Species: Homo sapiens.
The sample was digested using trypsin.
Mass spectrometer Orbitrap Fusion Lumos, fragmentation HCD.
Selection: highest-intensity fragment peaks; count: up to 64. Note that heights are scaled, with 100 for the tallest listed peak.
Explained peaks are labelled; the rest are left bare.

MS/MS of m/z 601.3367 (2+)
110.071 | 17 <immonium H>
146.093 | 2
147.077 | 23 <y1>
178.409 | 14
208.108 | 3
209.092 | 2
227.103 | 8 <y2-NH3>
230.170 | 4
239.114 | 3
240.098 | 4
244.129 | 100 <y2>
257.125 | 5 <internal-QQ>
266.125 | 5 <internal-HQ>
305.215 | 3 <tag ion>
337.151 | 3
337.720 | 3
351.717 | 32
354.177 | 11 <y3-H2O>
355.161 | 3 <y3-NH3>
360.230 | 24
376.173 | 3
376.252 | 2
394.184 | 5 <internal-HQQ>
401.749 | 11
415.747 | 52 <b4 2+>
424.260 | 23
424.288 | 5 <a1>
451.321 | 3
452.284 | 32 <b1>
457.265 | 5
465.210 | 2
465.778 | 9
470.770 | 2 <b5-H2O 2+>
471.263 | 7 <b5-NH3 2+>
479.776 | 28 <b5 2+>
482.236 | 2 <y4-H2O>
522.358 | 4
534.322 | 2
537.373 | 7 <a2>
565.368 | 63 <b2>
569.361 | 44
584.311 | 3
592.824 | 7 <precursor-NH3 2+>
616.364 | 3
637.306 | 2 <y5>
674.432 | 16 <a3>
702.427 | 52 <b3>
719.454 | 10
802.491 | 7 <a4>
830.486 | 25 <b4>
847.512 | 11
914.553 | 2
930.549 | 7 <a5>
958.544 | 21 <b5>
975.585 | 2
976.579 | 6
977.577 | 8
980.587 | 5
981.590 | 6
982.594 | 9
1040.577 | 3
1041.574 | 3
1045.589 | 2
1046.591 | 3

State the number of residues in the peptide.
7 residues.

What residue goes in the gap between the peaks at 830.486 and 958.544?
Observed 128.058, residue mass 128.059, matched to glutamine (Q).

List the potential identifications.
1. [TMTpro]-FIHQQPQ	98%